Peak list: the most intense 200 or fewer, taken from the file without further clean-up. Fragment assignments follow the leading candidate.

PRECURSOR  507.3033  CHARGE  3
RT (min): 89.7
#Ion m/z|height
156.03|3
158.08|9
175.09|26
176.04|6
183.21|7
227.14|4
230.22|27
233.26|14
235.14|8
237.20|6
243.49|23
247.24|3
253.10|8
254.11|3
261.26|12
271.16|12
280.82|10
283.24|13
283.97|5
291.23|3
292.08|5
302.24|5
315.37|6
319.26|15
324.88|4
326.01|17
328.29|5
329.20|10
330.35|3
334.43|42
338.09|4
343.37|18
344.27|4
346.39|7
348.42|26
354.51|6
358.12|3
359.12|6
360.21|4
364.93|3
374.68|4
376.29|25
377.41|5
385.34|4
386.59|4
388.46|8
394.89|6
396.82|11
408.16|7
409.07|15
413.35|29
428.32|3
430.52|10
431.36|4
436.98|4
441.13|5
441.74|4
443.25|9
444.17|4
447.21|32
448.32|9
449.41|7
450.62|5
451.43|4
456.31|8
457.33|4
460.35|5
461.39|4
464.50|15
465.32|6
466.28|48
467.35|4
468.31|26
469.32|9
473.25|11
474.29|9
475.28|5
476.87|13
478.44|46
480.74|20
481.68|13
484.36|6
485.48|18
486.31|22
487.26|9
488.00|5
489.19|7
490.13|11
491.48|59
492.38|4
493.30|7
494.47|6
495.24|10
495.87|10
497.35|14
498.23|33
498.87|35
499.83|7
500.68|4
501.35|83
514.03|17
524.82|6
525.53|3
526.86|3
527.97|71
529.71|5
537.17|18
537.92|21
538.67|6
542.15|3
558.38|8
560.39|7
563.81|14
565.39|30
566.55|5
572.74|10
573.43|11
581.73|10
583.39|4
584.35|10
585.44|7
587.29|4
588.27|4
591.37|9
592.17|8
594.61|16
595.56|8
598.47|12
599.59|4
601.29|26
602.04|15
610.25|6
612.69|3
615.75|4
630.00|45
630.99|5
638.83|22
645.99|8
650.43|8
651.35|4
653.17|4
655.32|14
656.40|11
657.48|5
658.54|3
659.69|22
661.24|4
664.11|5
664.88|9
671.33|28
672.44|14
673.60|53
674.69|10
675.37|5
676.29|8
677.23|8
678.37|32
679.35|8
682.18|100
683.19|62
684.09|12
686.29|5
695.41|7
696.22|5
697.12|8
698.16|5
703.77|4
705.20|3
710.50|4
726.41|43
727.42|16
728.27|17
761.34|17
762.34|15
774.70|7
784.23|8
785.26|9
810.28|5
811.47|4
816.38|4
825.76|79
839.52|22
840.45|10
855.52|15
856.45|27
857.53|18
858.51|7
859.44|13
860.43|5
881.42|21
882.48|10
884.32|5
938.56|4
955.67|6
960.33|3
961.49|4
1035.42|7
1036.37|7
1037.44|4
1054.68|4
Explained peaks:
y1 +R	175.09
y3 +GS	319.26
y4 +F	466.28
y5 +V	565.39
y5(2+)	283.24
y7(2+) +PY	413.35
b1 +[TMT6plex]-V	329.20
b2 +R	485.48
b4(2+) +PI	348.42
b5(2+) +P	396.82
b6 +Y	955.67
b6(2+)	478.44
b7 +V	1054.68
b7(2+)	527.97
b9(2+) +FG	630.00
b10(2+) +S	673.60
b2-17	468.31
parent-18(3+)	501.35
b2-17+i	469.32
y5+i	566.55
First choice: [TMT6plex]-VRPIPYVFGSR
Estimated probability: 99%
Molecular formula: C69[13C]4H115N18[15N]O16
Precursor error: +0.5 ppm
Cleavages seen: 9 of 10
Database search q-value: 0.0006
Protein: Glucose-6-phosphate 1-dehydrogenase (PAPYR_3263, A0ABQ8UN60)
Taxon: Paratrimastix pyriformis
Observed mass: 1518.888 Da
Stretches of unproven order: P3-I4

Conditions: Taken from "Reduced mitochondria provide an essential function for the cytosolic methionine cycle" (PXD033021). The sample is from Paratrimastix pyriformis. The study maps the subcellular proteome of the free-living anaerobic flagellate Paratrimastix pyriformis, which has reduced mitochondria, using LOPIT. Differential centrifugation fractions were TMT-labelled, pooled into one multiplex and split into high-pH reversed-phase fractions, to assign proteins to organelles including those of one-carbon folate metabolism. Sample details: material: cells; tmt channels: differential centrifugation subcellular fractions (LOPIT). Protein digestion was performed with trypsin. The instrument in this experiment was Orbitrap Fusion; ions were fragmented by CID. Fragment m/z values are accurate only to about 0.5.